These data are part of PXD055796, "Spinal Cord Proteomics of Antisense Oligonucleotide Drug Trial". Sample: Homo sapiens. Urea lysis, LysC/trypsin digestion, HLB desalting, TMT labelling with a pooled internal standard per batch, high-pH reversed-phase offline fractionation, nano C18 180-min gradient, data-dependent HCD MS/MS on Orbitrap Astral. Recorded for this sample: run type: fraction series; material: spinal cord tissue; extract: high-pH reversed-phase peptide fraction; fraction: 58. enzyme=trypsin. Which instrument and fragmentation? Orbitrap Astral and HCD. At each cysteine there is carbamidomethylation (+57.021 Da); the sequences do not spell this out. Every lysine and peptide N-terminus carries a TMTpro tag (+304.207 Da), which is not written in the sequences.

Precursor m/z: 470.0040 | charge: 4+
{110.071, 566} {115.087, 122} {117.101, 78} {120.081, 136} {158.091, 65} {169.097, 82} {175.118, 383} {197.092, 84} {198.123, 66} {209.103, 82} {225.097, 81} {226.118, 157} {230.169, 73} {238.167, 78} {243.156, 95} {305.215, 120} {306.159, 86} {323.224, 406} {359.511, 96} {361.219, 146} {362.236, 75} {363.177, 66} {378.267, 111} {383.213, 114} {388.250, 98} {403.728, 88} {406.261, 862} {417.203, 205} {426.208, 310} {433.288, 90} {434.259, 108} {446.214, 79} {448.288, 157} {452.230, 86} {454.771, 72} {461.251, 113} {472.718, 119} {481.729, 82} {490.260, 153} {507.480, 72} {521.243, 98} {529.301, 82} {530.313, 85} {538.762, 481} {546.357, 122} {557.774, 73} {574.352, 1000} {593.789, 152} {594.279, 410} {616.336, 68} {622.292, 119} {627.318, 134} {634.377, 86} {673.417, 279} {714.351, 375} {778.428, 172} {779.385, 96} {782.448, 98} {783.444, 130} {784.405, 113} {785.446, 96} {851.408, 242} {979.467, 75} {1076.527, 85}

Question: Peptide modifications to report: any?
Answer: Modifications to report: none.

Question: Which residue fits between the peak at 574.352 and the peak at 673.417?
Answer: The match is valine (V): gap 99.065, residue mass 99.068.

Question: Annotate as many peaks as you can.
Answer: y1 at 175.118, y3 at 361.219, y4 at 490.260, y5 at 627.318, y6 at 714.351, y7 at 851.408, y7^2 at 426.208, y8 at 979.467, y9 at 1076.527, y9^2 at 538.762, y9^3 at 359.511, b1 at 406.261, b3 at 574.352, b4 at 673.417, y1-NH3 at 158.091, y7-H2O^2 at 417.203, y8-NH3^2 at 481.729, y10-H2O^2 at 593.789, y10-NH3^2 at 594.279, a1 at 378.267, a3 at 546.357, PA internal at 169.097, QP-CO internal at 198.123, HS internal at 225.097, QP internal at 226.118, PQH internal at 363.177, H immonium at 110.071, cleaved tag at 305.215

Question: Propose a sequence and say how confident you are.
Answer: TPAVQPQHSHESVR (confidence 99%)

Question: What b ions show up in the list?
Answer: b1, b3 and b4.

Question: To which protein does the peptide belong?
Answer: Protein FAM131B (FAM131B, Q86XD5), residues 94 to 107.

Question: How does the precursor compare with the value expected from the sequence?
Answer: Calculation gives m/z 470.0042, hence an error of -0.4 ppm.